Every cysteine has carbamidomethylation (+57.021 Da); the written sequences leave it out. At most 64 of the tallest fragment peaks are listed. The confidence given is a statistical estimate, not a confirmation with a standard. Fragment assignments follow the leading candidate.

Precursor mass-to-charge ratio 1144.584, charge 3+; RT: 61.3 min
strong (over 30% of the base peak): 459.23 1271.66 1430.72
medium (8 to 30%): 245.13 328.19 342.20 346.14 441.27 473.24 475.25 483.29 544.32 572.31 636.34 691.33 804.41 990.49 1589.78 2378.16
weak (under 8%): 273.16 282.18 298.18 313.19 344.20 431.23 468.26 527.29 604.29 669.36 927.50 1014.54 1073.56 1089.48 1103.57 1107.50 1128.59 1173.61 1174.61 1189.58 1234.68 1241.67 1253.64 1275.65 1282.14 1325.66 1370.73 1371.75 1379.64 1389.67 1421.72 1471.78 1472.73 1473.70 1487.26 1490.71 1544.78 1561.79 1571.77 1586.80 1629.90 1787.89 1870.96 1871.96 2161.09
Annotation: y12 = 1271.66 | y29^2 = 1430.72 | b4 = 459.23 | b2 = 245.13 | y7 = 691.33 | y9 = 990.49 | int. PISGK = 483.29 | y8 = 804.41 | b5 = 572.31 | a5 = 544.32 | int. MVD = 346.14 | y5 = 475.25 | y12^2 = 636.34 | int. VDI = 328.19 | y24 = 2378.16 | y10 = 1103.57 | y14 = 1471.78 | y18 = 1787.89 | a4 = 431.23 | y24^2 = 1189.58 | b3 = 344.20 | int. PAL = 282.18 | y13 = 1370.73 | y27^2 = 1325.66 | y11 = 1174.61 | y6 = 604.29 | int. SGK = 273.16 | y29-18^2 = 1421.72 | y31^2 = 1544.78 | y15 = 1586.80 | y30^2 = 1487.26 | b6 = 669.36 | y26^2 = 1282.14 | b22 = 2161.09 | int. PALW = 468.26 | int. PIS = 298.18
Candidates, best first: {"LMVDIPISGKPGTSTFGGSDTVPALWISEGGVDK": "secure"}
Chemical formula: C153H243N37O50S
Backbone bonds with an ion: 20 of 33
Protein match: Slr0442 protein (slr0442, P74375)
Location: 209-242
Species: Synechocystis sp.
Precursor neutral mass: 3430.730 Da
Stretches of unproven order: L1-M2, G9-K10, P11-F16, G17-S19, G30-K34

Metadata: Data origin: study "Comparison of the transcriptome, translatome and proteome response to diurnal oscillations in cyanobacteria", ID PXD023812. In terms of species, the sample is from Synechocystis sp. PCC 6803 substr. GT-I. Protease for the digest: trypsin. Instrument: Q Exactive HF (fragmentation by HCD).